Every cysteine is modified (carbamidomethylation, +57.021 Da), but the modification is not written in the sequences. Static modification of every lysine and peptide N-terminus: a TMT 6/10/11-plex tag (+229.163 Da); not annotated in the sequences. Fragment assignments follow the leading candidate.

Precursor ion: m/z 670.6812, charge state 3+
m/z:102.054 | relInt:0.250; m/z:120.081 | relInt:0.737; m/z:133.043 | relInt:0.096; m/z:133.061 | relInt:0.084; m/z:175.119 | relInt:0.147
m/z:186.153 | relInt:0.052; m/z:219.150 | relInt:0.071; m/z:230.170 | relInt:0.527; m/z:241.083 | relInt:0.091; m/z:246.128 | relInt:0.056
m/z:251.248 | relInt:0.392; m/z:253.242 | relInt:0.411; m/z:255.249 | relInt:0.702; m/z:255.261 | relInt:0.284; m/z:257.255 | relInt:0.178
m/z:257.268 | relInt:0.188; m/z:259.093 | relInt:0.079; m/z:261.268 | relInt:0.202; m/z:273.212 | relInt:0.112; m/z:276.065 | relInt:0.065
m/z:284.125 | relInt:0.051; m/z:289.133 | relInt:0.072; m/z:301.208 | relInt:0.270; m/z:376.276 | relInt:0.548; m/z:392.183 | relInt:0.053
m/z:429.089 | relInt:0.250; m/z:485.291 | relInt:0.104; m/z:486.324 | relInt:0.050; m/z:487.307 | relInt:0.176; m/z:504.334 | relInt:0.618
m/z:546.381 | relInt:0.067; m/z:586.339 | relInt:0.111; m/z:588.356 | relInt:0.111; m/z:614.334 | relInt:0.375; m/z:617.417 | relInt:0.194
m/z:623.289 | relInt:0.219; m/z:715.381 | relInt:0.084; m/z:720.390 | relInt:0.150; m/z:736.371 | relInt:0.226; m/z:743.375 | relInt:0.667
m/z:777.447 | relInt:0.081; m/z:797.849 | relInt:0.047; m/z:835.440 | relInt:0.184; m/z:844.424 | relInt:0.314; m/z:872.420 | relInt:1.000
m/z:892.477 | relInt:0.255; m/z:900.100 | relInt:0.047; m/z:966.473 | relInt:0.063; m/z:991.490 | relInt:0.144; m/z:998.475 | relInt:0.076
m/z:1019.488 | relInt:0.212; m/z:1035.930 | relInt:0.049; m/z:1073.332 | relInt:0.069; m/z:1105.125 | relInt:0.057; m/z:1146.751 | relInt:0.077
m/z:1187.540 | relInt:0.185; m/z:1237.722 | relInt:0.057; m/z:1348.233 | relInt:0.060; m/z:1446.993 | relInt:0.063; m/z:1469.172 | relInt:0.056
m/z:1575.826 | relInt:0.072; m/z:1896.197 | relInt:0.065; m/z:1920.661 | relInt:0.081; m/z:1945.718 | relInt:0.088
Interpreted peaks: y1 (376.276), y2 (504.334), y3 (617.417), y4 (777.447), y5 (892.477), b1 (301.208), b3 (485.291), b4 (614.334), b5 (743.375), b6 (872.420), b7 (1019.488), y2-H2O (486.324), y2-NH3 (487.307), a1 (273.212), a4 (586.339), a5 (715.381), a6 (844.424), a7 (991.490), int(EE-H2O) (241.083), int(EE) (259.093), int(DC) (276.065), imm. E (102.054), imm. F (120.081), imm. C(cam) (133.043), intact tag (230.170)
Proposed sequence: APSEEEFVDCLQK, 99%
Chemical formula: C82[13C]8H142N18[15N]2O29S | Explained intensity: 57% | Bond coverage: 11 of 12 | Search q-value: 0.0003 | Neutral mass: 2009.022 Da | Order not fixed by the main ion series: P2-S3

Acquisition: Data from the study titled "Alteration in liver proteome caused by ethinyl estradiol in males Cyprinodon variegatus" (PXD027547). The sample under study is from Cyprinodon variegatus. Sample details: run type: fraction series; material: liver; sex: male; TMT mix: 5 ethinyl estradiol 100 ng/L pools and 5 solvent control (DMSO) pools; time: 7 days exposure. Digestion: trypsin. Instrument used: LTQ Orbitrap Elite.